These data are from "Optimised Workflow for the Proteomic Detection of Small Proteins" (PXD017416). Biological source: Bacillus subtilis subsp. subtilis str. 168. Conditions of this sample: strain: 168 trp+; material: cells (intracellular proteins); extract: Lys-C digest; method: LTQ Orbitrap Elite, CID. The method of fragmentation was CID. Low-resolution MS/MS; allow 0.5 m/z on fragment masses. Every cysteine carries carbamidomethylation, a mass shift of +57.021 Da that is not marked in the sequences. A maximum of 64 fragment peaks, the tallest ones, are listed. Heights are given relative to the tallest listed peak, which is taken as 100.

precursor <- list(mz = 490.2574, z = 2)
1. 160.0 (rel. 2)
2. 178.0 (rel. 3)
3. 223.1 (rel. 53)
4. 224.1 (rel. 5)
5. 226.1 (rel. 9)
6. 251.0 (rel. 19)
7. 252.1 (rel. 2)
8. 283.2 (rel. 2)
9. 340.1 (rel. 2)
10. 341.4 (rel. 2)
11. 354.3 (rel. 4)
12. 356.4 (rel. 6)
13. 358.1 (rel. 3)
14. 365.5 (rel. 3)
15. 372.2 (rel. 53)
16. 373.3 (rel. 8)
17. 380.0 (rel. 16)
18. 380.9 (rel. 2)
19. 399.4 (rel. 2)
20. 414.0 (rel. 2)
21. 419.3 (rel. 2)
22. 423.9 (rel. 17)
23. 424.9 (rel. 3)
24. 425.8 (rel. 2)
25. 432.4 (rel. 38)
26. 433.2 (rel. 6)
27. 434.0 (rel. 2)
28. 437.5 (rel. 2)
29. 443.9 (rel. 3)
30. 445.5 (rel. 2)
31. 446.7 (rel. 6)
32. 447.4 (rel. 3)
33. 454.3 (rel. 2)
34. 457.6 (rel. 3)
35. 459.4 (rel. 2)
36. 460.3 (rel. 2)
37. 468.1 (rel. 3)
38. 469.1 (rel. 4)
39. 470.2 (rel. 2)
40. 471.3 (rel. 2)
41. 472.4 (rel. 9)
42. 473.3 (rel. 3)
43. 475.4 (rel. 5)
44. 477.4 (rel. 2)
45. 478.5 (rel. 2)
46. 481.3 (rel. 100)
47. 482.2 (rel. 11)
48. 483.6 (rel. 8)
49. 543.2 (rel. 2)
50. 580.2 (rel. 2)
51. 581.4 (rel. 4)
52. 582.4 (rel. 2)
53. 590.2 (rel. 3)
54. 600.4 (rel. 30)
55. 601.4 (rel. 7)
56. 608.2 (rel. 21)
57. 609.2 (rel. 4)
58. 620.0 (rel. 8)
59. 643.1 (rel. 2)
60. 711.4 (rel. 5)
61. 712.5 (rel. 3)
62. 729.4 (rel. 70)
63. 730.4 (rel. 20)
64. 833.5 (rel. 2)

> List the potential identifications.
SYELDPKK
P(correct): 99%

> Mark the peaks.
y3 372.2; y5 600.4; y6 729.4; y7^2 446.7; b2 251.0; b3 380.0; b5 608.2; b7 833.5; y3-H2O 354.3; y6-H2O 711.4; b5-H2O 590.2; a2 223.1; parent-H2O^2 481.3; y3 isotope 373.3; b3 isotope 380.9; y5 isotope 601.4; b5 isotope 609.2; y6-H2O isotope 712.5; y6 isotope 730.4

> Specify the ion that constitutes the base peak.
m/z 481.3 is assigned as parent-H2O^2, that is, the whole peptide after loss of water.